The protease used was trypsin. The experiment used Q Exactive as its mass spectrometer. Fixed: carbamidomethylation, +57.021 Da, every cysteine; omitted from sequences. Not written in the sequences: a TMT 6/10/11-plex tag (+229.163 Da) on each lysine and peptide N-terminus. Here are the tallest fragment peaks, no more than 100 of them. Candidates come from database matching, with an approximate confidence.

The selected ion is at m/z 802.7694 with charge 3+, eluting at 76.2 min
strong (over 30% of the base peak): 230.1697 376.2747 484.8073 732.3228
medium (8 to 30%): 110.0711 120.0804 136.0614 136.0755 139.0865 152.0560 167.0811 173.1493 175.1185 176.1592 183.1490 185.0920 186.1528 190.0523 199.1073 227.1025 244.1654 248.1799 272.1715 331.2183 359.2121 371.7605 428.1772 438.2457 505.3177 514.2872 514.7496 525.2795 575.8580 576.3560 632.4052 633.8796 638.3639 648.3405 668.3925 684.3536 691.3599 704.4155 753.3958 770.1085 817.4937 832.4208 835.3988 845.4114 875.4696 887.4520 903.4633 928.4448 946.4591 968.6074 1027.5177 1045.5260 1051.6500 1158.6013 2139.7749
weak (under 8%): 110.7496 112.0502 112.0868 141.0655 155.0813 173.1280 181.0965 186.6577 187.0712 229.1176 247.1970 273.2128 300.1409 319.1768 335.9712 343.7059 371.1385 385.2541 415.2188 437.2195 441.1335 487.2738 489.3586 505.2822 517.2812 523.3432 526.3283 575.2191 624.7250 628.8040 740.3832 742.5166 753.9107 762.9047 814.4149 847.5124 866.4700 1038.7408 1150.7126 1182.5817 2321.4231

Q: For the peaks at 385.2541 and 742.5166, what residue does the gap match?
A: Difference 357.2625, in line with lysine (K) with a TMT 6/10/11-plex tag (residue mass 357.2579).

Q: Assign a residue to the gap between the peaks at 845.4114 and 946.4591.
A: Taking the difference yields 101.0477, in agreement with threonine (T), residue mass 101.0477.

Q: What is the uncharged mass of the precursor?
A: 2405.286 Da, which is the difference m/z − 1.00728 multiplied by 3.

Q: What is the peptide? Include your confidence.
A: {"EEEDITVLVT[Phospho]PEKPLR": 0.99}

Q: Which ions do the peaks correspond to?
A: 175.1185 = y1, 385.2541 = y3, 742.5166 = y4, 371.7605 = y4++, 968.6074 = y6, 484.8073 = y6++, 359.2121 = b1, 732.3228 = b4, 845.4114 = b5, 946.4591 = b6, 1045.5260 = b7, 1158.6013 = b8, 1051.6500 = y7-H3PO4, 526.3283 = y7-H3PO4++, 1150.7126 = y8-H3PO4, 575.8580 = y8-H3PO4++, 632.4052 = y9-H3PO4++, 928.4448 = b6-H2O, 1027.5177 = b7-H2O, 331.2183 = a1, 770.1085 = precursor-H3PO4+++, 112.0868 = imm(R-NH3), 230.1697 = whole tag

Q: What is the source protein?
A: Proline/serine-rich coiled-coil protein 1 (PSRC1, Q6PGN9), residues 28 to 43.

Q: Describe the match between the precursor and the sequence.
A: Theoretical m/z 802.7693; mass error +0.1 ppm.

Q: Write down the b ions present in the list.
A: b1, b4, b5, b6, b7 and b8.